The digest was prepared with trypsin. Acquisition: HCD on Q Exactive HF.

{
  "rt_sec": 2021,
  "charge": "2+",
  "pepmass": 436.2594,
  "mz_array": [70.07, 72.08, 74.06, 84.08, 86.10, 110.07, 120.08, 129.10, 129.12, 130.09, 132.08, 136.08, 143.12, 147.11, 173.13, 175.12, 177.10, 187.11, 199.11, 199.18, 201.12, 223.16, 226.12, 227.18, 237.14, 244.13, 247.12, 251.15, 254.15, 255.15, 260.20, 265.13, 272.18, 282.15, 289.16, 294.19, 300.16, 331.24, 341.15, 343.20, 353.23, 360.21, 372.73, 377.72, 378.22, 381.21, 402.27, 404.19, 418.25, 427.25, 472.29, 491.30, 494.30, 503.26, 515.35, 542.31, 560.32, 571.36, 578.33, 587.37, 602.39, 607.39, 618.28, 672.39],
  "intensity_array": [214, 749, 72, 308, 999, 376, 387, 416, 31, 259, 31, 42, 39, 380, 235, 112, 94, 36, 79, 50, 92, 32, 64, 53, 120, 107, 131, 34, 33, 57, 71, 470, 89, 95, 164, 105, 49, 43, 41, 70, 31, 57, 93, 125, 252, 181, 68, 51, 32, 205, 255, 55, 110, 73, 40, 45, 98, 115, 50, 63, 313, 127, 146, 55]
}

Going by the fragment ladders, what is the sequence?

The precursor ion (m/z 436.2594, charge 2+) has a neutral mass of 870.504 Da.

y series read C-terminus first; origin at water plus a proton (19.018):
y1 147.11: +128.09 = K
y2 294.19: +147.08 = F
y3 381.21: +87.02 = S
y4 494.30: +113.09 = L/I
y5 607.39: +113.09 = L/I
The last y ion falls 264.12 short of MH+, which corresponds to tentatively T + Y, order unknown

Reading from the N-terminal end, the b series starts at a proton (1.007):
b2 265.13: +264.12 = tentatively T + Y, order unknown
b3 378.22: +113.09 = L/I
b4 491.30: +113.08 = L/I
b5 578.33: +87.03 = S
Difference between MH+ less water and the last b ion: 275.17 = tentatively F + K, order unknown

What the steps support is [264.12]LLSFK; they leave the rest open. Each L may be isoleucine.

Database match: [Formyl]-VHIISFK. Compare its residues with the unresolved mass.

Gap 264.12 -> [Formyl]-VH (264.122)
Peptide mass: 870.496 Da (calculated).

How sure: 85%
Peaks accounted for: 72.08 [immonium V], 84.08 [immonium K-NH3], 86.10 [immonium L/I], 110.07 [immonium H], 120.08 [immonium F], 129.10 [y1-H2O], 130.09 [y1-NH3], 147.11 [y1], 173.13 [internal-IS-CO], 199.18 [internal-II-CO], 201.12 [internal-IS], 223.16 [internal-HI-CO], 227.18 [internal-II], 237.14 [a2], 247.12 [b2-H2O], 251.15 [internal-HI], 265.13 [b2], 294.19 [y2], 360.21 [b3-H2O], 372.73 [y6^2], 378.22 [b3], 381.21 [y3], 427.25 [prec-H2O^2], 491.30 [b4], 494.30 [y4], 560.32 [b5-H2O], 578.33 [b5], 607.39 [y5]